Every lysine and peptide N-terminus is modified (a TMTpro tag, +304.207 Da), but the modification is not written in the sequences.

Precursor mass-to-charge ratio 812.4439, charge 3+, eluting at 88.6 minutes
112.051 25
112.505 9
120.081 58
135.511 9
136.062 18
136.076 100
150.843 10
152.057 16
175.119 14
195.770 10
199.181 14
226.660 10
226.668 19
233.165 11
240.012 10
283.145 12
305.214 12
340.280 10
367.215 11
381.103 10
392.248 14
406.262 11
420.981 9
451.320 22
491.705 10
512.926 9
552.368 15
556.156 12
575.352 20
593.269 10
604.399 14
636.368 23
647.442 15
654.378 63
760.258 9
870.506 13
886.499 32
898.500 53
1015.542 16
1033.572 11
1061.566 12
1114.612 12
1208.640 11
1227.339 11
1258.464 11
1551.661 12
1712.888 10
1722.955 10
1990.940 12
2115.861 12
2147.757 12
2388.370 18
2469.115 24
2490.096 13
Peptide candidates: {"TFTPFYFLVEPVDTLSVR": "99%"}
Modified residues: only the fixed ones; Molecular formula: C111[13C]7H176N22[15N]2O31; Monoisotopic mass: 2434.3109 Da; Precursor error: -0.4 ppm; Intensity explained: 49%; Backbone bonds with an ion: 10 of 17; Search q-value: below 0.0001; Precursor neutral mass: 2434.310 Da
Fragment ions: 120.08 immonium F, 136.08 immonium Y, 175.12 y1, 305.21 whole tag, 406.26 b1, 575.35 y5, 636.37 b3-H2O, 654.38 b3, 870.51 a5, 886.50 y8, 898.50 b5, 1015.54 y9, 1033.57 a6, 1061.57 b6, 1114.61 y10, 1208.64 b7

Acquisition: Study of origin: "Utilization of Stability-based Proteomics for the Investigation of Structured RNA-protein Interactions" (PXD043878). The specimen is from Homo sapiens. Recorded for this sample: strain: LNCaP; material: nuclear lysate. Enzymatic digestion was performed using trypsin. The spectra come from Orbitrap Exploris 480, and fragmentation was by HCD.